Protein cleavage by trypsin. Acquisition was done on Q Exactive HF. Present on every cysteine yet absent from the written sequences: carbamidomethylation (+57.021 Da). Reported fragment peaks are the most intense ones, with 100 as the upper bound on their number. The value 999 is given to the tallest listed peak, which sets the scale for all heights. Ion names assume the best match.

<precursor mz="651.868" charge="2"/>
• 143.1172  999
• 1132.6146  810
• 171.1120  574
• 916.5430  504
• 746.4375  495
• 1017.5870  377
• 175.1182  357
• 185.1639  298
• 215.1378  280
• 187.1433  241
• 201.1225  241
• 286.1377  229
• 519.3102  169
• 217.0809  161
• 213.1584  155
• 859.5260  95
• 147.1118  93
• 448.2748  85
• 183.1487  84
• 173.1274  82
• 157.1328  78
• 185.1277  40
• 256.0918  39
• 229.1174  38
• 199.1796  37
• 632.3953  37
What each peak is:
m/z 143.1172: a2+
m/z 147.1118: y1+
m/z 157.1328: internal LA-CO
m/z 171.1120: b2+
m/z 173.1274: internal SL-CO
m/z 185.1277: internal LA
m/z 201.1225: internal SL
m/z 217.0809: internal DT
m/z 286.1377: b3+
m/z 448.2748: y4+
m/z 519.3102: y5+
m/z 632.3953: y6+
m/z 746.4375: y7+
m/z 859.5260: y8+
m/z 916.5430: y9+
m/z 1017.5870: y10+
m/z 1132.6146: y11+
Likeliest peptide: AVDTGINLATSLK, probability 0.99
PTMs: none
Theoretical neutral mass: 1301.7191 Da
Share of listed intensity explained: 77%
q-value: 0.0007
Precursor neutral mass: 1301.721 Da